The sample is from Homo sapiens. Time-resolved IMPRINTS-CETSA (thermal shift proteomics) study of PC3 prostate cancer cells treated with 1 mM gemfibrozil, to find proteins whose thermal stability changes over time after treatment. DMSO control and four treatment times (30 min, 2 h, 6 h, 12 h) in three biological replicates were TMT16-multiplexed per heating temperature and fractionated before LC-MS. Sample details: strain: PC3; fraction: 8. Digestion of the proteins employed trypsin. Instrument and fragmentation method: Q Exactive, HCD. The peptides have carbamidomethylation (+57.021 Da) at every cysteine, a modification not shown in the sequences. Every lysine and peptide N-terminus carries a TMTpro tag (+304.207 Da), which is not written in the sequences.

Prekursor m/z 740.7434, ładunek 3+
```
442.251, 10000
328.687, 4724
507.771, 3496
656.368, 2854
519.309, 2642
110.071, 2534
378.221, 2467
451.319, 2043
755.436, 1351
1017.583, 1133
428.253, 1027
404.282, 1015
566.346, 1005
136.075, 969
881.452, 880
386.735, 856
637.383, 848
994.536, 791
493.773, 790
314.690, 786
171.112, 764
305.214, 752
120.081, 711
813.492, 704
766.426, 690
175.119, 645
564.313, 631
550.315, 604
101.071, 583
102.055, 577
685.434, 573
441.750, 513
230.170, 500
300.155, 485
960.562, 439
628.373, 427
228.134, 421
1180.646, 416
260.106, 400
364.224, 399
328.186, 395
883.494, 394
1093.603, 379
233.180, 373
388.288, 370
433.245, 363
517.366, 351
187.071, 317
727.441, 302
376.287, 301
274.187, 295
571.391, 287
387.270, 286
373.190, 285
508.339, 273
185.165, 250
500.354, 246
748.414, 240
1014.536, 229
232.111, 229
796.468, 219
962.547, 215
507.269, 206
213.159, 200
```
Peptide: VDHVQMIVLDEADK
P(correct): 99%
Competing matches: none
Theoretical neutral mass: 2219.2117 Da
Explained intensity: 74%
Backbone bonds with an ion: 13 of 13
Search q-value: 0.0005
Protein match: Probable ATP-dependent RNA helicase DDX6 (DDX6, P26196)
Protein positions: 237-250
Measured neutral mass: 2219.208 Da
Peak identities: 101.071 immonium Q; 102.055 immonium E; 110.071 immonium H; 185.165 int IV-CO; 187.071 int AD; 213.159 int IV; 228.134 int VQ; 232.111 int QM-CO; 260.106 int QM; 305.214 cleaved tag; 328.186 int VLD; 328.687 b3^2; 373.190 int QMI; 376.287 a1; 378.221 b4^2; 404.282 b1; 433.245 b5-H2O^2; 442.251 b5^2; 451.319 y1; 507.771 b6^2; 519.309 b2; 564.313 b7^2; 566.346 y2; 628.373 a3; 637.383 y3; 656.368 b3; 727.441 a4; 748.414 y4-H2O; 755.436 b4; 766.426 y4; 881.452 y5; 883.494 b5; 994.536 y6; 1014.536 b6; 1093.603 y7